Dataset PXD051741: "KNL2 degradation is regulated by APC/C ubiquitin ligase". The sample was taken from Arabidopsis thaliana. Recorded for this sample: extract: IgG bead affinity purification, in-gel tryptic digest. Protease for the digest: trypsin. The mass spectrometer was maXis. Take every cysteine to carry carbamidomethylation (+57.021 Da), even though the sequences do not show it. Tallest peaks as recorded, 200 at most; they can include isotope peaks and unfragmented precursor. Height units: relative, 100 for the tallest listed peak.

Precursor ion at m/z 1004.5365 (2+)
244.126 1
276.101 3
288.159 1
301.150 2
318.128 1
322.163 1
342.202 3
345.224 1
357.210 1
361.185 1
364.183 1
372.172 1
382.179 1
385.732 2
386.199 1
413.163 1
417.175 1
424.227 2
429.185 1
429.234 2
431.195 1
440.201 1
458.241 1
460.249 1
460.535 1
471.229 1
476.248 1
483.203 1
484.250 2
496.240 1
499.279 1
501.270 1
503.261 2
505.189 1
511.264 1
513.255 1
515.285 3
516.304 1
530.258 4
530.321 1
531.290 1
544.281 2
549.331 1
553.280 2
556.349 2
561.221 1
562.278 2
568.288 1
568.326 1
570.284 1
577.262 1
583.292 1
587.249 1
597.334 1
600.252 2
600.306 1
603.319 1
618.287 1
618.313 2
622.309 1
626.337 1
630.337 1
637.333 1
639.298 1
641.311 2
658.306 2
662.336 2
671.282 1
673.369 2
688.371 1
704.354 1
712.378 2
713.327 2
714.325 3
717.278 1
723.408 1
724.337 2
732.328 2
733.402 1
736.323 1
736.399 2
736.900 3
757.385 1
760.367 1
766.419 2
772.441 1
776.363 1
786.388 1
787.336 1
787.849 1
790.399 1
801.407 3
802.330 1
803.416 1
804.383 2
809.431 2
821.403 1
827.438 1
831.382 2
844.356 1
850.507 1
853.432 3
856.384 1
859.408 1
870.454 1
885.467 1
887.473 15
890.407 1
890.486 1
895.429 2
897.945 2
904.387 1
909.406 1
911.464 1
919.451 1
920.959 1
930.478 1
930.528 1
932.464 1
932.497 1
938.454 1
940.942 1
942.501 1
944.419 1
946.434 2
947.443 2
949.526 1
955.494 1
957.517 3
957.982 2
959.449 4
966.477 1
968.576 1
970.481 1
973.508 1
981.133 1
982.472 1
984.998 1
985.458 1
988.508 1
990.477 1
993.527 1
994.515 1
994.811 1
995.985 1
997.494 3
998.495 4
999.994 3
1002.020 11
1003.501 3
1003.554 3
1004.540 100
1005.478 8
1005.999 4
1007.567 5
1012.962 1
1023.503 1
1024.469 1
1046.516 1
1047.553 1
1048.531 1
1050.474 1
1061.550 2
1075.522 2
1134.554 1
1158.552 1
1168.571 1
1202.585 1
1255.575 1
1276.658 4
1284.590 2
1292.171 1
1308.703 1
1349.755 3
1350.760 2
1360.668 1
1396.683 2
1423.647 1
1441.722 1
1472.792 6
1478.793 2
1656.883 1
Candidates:
1. DLLSTEPSASHLLLAVADR | 90%
Calculated monoisotopic mass: 2007.0637 Da
Precursor error: -2.6 ppm
Matched intensity: 30%
Backbone bonds with an ion: 8 of 18
Order not shown by the fragments: D1-L2, P7-L14, A17-R19
Matched peaks: 361.185 y3, 460.249 y4, 531.290 y5, 1349.755 y13, 1478.793 y14, 890.486 y17²⁺, 342.202 b3, 429.234 b4, 641.311 b6-H2O, 1004.540 precursor²⁺, 1350.760 y13+i